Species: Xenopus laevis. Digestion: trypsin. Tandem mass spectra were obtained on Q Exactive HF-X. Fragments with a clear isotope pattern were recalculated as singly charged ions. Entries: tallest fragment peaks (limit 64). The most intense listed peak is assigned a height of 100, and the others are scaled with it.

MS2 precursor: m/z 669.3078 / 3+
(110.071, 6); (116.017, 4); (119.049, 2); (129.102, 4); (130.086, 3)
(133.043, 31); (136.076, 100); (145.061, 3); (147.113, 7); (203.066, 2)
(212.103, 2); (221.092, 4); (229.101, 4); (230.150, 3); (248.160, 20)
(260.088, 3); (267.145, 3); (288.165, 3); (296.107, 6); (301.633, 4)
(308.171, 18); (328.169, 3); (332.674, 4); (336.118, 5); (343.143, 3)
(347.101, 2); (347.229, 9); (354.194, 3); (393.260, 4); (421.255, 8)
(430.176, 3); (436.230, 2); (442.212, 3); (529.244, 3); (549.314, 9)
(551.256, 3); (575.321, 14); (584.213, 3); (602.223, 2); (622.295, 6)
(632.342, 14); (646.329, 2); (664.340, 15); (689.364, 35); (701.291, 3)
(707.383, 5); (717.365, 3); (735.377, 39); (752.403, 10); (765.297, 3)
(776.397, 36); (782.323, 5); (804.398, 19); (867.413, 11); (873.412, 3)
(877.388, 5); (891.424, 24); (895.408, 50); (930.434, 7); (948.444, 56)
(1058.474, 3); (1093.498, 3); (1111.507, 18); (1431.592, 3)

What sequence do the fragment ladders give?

A precursor at m/z 669.3078 with charge 3+ means a neutral mass of 2004.902 Da.

y ions: C-terminus first, starting mass water plus a proton (19.018):
y1 147.113: +128.095 = K
y2 248.160: +101.047 = T
y3 347.229: +99.069 = V
y5 575.321: +228.092 = possibly D + L/I, or E + V, or M + P, or N + N (order not shown)
y6 632.342: +57.021 = G
y7 689.364: +57.022 = G
y8 776.397: +87.033 = S
y9 891.424: +115.027 = D
y10 948.444: +57.020 = G
y11 1111.507: +163.063 = Y
Interval from the last y ion to the full peptide (MH+): 894.40 = a stretch of undetermined residues

Beginning at a proton (1.007), read the b ions from the N-terminus:
b 308.171: +307.164 = a stretch of undetermined residues
b 421.255: +113.084 = L/I
b 549.314: +128.059 = Q
b 664.340: +115.026 = D
b 735.377: +71.037 = A
b 895.408: +160.031 = C(+57.02)
b 1058.474: +163.066 = Y
b 1431.592: +373.118 = a stretch of undetermined residues

Together the steps give [gap 307.164]LQDAC(+57.02)YGDSGG[gap 228.092]VTK, with each open stretch written as its mass. Mass does not tell L from I, so L stands for either.

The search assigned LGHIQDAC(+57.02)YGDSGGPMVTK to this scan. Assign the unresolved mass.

Gap 307.164 -> LGH (307.164)
Gap 228.092 -> PM (228.093)
The whole peptide comes to 2004.903 Da, against 2004.902 measured.

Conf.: very strong
Identified fragments: imm. H at 110.071, y1-H2O+ at 129.102, y1-NH3+ at 130.086, imm. C(cam) at 133.043, imm. Y at 136.076, int. SG at 145.061, y1+ at 147.113, int. DS at 203.066, int. GGP at 212.103, int. YG at 221.092, int. PM at 229.101, y2-H2O+ at 230.150, y2+ at 248.160, int. GDS at 260.088, y5++ at 288.165, b3+ at 308.171, int. PMV at 328.169, b6++ at 332.674, int. YGD at 336.118, int. GGPM at 343.143, int. DAC(+57.02) at 347.101, y3+ at 347.229, a4+ at 393.260, b4+ at 421.255, int. GHIQ at 436.230, b5+ at 549.314, y5+ at 575.321, y6+ at 632.342, b6-H2O+ at 646.329, b6+ at 664.340, y7+ at 689.364, a7+ at 707.383, b7-H2O+ at 717.365, b7+ at 735.377, y8+ at 776.397, a8+ at 867.413, y9-H2O+ at 873.412, y9+ at 891.424, b8+ at 895.408, y10-H2O+ at 930.434, y10+ at 948.444, b9+ at 1058.474, y11-H2O+ at 1093.498, y11+ at 1111.507, b14+ at 1431.592